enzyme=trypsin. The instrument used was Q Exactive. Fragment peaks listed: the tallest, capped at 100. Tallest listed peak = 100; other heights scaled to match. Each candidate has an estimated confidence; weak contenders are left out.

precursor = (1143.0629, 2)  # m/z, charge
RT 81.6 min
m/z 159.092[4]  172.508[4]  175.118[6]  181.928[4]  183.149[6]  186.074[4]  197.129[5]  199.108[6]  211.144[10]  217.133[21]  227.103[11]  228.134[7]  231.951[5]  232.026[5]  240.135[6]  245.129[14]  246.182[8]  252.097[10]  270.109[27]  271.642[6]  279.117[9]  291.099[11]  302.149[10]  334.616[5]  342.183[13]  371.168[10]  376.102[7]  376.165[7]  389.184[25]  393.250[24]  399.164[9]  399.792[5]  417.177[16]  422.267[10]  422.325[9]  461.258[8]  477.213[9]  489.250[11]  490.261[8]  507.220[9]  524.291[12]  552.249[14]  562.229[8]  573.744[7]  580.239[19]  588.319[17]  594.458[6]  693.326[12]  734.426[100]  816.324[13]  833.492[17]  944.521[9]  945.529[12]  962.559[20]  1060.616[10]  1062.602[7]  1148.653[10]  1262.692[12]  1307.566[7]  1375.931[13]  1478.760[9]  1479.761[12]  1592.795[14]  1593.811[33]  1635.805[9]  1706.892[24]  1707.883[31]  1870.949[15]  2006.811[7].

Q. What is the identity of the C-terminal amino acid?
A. Residue: lysine (K).

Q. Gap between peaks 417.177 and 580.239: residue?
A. The gap amounts to 163.062; the matching residue is tyrosine (Y) at residue mass 163.063.

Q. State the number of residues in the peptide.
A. It has 20 residues.

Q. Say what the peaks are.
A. y2 at 246.182 | b3-H2O at 252.097 | b3 at 270.109 | internal GPF at 302.149 | internal PLM at 342.183 | a4 at 389.184 | y3 at 393.250 | b4-H2O at 399.164 | b4 at 417.177 | internal PLMF at 489.250 | y4 at 524.291 | a5 at 552.249 | b5-H2O at 562.229 | b5 at 580.239 | internal PLMFV at 588.319 | b6 at 693.326 | y6 at 734.426 | y7 at 833.492 | y8-NH3 at 944.521 | y9 at 1060.616 | y14 at 1592.795

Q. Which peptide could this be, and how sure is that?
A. {"DGPFYLDDTNSVQVPLMFVK": 0.99}